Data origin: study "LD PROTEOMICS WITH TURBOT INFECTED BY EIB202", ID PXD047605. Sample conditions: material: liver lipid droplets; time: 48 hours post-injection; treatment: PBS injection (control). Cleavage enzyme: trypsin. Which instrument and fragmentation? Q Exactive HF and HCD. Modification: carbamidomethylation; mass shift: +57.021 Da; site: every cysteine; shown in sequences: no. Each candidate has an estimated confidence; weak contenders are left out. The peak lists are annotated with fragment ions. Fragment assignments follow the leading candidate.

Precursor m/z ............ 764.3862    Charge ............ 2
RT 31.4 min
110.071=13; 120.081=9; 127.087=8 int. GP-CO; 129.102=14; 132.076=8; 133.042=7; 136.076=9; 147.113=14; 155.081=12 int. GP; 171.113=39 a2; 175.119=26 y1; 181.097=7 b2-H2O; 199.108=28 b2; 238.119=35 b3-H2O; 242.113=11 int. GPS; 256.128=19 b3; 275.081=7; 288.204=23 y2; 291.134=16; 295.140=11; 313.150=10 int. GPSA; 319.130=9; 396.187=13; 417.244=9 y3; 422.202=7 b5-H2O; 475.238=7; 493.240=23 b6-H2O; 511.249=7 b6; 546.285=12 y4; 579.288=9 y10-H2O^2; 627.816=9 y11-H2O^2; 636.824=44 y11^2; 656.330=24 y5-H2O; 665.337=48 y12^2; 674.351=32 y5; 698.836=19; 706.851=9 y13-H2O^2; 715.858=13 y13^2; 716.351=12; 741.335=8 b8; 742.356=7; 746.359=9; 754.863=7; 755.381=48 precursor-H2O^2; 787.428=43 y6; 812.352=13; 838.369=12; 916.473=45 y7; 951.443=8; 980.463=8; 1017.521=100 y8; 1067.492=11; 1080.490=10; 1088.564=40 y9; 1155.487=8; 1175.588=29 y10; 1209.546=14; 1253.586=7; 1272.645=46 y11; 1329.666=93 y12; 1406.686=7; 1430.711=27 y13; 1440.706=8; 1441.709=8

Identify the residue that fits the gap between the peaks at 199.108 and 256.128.
The interval measures 57.020 and matches glycine (G), residue mass 57.021.

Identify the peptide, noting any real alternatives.
PTGPSATEIQEELR [firm, 99%]

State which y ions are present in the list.
y1, y2, y3, y4, y5, y6, y7, y8, y9, y10, y11, y12 and y13.

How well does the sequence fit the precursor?
m/z (calc) = 764.3861; error = +0.1 ppm.